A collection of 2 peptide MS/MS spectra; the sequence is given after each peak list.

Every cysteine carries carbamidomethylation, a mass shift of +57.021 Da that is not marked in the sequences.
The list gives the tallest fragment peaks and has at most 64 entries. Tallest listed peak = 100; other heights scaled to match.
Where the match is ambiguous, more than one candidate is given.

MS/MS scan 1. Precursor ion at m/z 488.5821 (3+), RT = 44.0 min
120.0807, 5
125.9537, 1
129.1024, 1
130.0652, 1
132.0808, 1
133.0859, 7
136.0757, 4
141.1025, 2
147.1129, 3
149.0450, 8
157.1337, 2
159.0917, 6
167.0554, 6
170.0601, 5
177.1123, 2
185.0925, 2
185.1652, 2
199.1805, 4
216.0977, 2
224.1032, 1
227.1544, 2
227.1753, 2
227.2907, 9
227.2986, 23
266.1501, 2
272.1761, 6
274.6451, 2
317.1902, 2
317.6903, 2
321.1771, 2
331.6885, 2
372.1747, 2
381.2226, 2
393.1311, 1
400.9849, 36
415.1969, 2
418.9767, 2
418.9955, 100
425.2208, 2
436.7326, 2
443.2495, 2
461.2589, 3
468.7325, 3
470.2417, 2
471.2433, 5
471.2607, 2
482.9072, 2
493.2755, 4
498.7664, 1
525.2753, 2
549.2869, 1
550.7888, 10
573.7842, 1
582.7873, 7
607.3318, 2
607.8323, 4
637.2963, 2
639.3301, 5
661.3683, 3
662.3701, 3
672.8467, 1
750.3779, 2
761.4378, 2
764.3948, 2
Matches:
* WIDLTM(+15.99)EDIRR (0.90)
Precursor mass error: +0.4 ppm | Protein match: Phosphatidylinositol transfer protein beta isoform (PITPNB, P48739) | Protein positions: 235-245 | Taxon: Homo sapiens | Observed mass: 1462.724 Da
What each peak is:
120.0807, 5 (?)
125.9537, 1 (?)
129.1024, 1 (?)
130.0652, 1 (?)
132.0808, 1 (?)
133.0859, 7 (?)
136.0757, 4 (?)
141.1025, 2 (?)
147.1129, 3 (?)
149.0450, 8 (?)
157.1337, 2 (?)
159.0917, 6 (immonium W)
167.0554, 6 (?)
170.0601, 5 (?)
177.1123, 2 (?)
185.0925, 2 (?)
185.1652, 2 (?)
199.1805, 4 (?)
216.0977, 2 (?)
224.1032, 1 (?)
227.1544, 2 (?)
227.1753, 2 (?)
227.2907, 9 (?)
227.2986, 23 (?)
266.1501, 2 (?)
272.1761, 6 (a2)
274.6451, 2 (?)
317.1902, 2 (?)
317.6903, 2 (?)
321.1771, 2 (?)
331.6885, 2 (?)
372.1747, 2 (?)
381.2226, 2 (?)
393.1311, 1 (?)
400.9849, 36 (?)
415.1969, 2 (b3)
418.9767, 2 (?)
418.9955, 100 (?)
425.2208, 2 (?)
436.7326, 2 (y7-CH4SO 2+)
443.2495, 2 (?)
461.2589, 3 (?)
468.7325, 3 (y7 2+)
470.2417, 2 (?)
471.2433, 5 (?)
471.2607, 2 (?)
482.9072, 2 (prec-NH3 3+)
493.2755, 4 (y8-CH4SO 2+)
498.7664, 1 (?)
525.2753, 2 (y8 2+)
549.2869, 1 (?)
550.7888, 10 (y9-CH4SO 2+)
573.7842, 1 (y9-H2O 2+)
582.7873, 7 (y9 2+)
607.3318, 2 (y10-CH4SO 2+)
607.8323, 4 (?)
637.2963, 2 (?)
639.3301, 5 (y10 2+)
661.3683, 3 (?)
662.3701, 3 (?)
672.8467, 1 (?)
750.3779, 2 (?)
761.4378, 2 (?)
764.3948, 2 (?)

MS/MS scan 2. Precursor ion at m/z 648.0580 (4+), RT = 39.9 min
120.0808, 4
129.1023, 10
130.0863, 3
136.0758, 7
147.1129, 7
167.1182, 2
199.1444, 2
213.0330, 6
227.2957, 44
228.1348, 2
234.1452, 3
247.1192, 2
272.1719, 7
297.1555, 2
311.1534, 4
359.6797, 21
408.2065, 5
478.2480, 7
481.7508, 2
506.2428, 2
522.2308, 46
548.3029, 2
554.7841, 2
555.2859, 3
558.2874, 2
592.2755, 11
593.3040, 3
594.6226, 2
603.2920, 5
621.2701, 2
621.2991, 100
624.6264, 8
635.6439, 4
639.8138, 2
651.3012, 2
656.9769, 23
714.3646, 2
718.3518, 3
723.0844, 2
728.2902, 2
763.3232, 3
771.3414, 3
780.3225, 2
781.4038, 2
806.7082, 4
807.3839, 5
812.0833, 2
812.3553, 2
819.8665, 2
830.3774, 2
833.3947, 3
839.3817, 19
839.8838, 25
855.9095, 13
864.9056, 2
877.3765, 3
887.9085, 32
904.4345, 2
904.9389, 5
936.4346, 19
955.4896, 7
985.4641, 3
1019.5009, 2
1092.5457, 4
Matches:
* RSYDVPPPPM(+15.99)EPDHPFYSNISK (0.90)
Precursor mass error: +0.9 ppm | Observed mass: 2588.203 Da
What each peak is:
120.0808, 4 (immonium F)
129.1023, 10 (y1-H2O)
130.0863, 3 (y1-NH3)
136.0758, 7 (immonium Y)
147.1129, 7 (y1)
167.1182, 2 (?)
199.1444, 2 (?)
213.0330, 6 (?)
227.2957, 44 (?)
228.1348, 2 (NI internal)
234.1452, 3 (y2)
247.1192, 2 (?)
272.1719, 7 (?)
297.1555, 2 (?)
311.1534, 4 (b5 2+)
359.6797, 21 (b6 2+)
408.2065, 5 (b7 2+)
478.2480, 7 (y8 2+)
481.7508, 2 (?)
506.2428, 2 (?)
522.2308, 46 (b4)
548.3029, 2 (y5)
554.7841, 2 (?)
555.2859, 3 (?)
558.2874, 2 (?)
592.2755, 11 (y15 3+)
593.3040, 3 (a5)
594.6226, 2 (?)
603.2920, 5 (b5-H2O)
621.2701, 2 (?)
621.2991, 100 (b5)
624.6264, 8 (y16 3+)
635.6439, 4 (?)
639.8138, 2 (?)
651.3012, 2 (?)
656.9769, 23 (y17 3+)
714.3646, 2 (?)
718.3518, 3 (b6)
723.0844, 2 (?)
728.2902, 2 (?)
763.3232, 3 (?)
771.3414, 3 (?)
780.3225, 2 (?)
781.4038, 2 (?)
806.7082, 4 (?)
807.3839, 5 (y14-CH4SO 2+)
812.0833, 2 (?)
812.3553, 2 (?)
819.8665, 2 (?)
830.3774, 2 (y14-H2O 2+)
833.3947, 3 (?)
839.3817, 19 (y14 2+)
839.8838, 25 (y14 2+ isotope)
855.9095, 13 (y15-CH4SO 2+)
864.9056, 2 (?)
877.3765, 3 (?)
887.9085, 32 (y15 2+)
904.4345, 2 (y16-CH4SO 2+)
904.9389, 5 (y16-CH4SO 2+ isotope)
936.4346, 19 (y16 2+)
955.4896, 7 (y8)
985.4641, 3 (?)
1019.5009, 2 (?)
1092.5457, 4 (y9)

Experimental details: The material is from Homo sapiens. Tissue was pulverised and extracted in RIPA buffer. EVs were isolated by collagenase digestion, size exclusion chromatography and density gradient ultracentrifugation. Digestion used the PreOmics iST kit (Lys-C/trypsin). Label-free LC-MS/MS was run on an Orbitrap Exploris 480. The proteins were cleaved with trypsin. MS2 spectra: HCD, acquired on Orbitrap Exploris 480.